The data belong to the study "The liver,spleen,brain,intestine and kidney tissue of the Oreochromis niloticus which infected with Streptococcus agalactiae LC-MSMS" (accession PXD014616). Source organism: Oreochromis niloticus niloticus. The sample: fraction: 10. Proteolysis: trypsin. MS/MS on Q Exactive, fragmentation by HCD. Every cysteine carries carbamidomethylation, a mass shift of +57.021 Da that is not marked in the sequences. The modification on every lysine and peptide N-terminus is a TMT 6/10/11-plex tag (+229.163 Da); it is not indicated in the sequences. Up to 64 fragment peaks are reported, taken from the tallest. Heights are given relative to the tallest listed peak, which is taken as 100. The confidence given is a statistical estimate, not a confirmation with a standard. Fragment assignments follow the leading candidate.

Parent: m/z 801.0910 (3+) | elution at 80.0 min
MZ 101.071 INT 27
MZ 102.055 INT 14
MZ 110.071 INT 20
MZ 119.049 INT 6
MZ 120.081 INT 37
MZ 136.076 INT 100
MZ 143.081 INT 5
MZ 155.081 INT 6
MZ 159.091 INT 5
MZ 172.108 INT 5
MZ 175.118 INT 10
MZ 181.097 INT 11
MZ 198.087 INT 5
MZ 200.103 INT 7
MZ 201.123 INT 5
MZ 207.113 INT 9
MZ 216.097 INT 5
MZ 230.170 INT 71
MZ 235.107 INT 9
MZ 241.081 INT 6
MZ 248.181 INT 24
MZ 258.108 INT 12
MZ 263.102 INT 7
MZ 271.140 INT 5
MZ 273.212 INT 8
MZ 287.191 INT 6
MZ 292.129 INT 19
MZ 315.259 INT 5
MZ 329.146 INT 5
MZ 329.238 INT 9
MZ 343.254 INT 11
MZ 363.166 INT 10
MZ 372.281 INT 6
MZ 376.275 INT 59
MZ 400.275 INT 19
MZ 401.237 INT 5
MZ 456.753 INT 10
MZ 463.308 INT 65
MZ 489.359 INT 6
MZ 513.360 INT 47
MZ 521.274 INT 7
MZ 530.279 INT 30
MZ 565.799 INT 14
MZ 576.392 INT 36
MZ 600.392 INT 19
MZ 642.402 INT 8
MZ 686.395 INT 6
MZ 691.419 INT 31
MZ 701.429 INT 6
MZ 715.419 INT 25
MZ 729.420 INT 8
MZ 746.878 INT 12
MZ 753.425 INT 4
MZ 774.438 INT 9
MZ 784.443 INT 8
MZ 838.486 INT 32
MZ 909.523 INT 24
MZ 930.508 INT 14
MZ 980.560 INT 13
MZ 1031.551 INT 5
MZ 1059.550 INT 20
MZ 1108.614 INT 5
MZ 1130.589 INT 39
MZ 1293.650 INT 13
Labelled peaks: 376.275: y(1) +K, 463.308: y(2) +S, 576.392: y(3) +I, 691.419: y(4) +D, 838.486: y(5) +F, 909.523: y(6) +A, 980.560: y(7) +A, 1108.614: y(8) +Q, 287.191: b(1) +G, 400.275: b(2) +I, 513.360: b(3) +I, 600.392: b(4) +S, 715.419: b(5) +N(+0.98), 930.508: b(7) +SQ, 1059.550: b(8) +E, 1130.589: b(9) +A, 1293.650: b(10) +Y, 784.443: b(6)-H2O, 372.281: a(2), 1031.551: a(8), 143.081: internal AA, 172.108: internal QA-CO, 198.087: internal SQ-H2O, 200.103: internal QA, 201.123: internal IS, 207.113: internal AY-CO, 216.097: internal SQ, 235.107: internal AY, 258.108: internal QE, 263.102: internal FD, 271.140: internal QAA, 292.129: internal YQ, 329.146: internal QEA, 363.166: internal AYQ, 101.071: imm. Q, 102.055: imm. E, 120.081: imm. F, 136.076: imm. Y, 230.170: whole tag
Candidate peptides: {"GIISN(+0.98)SQEAYQAAFDISK": "98%"}
Precursor error: -2.8 ppm
Intensity explained: 77%
Cleavages seen: 16 of 17
Organism: Oreochromis niloticus
Order not shown by the fragments: S6-Q7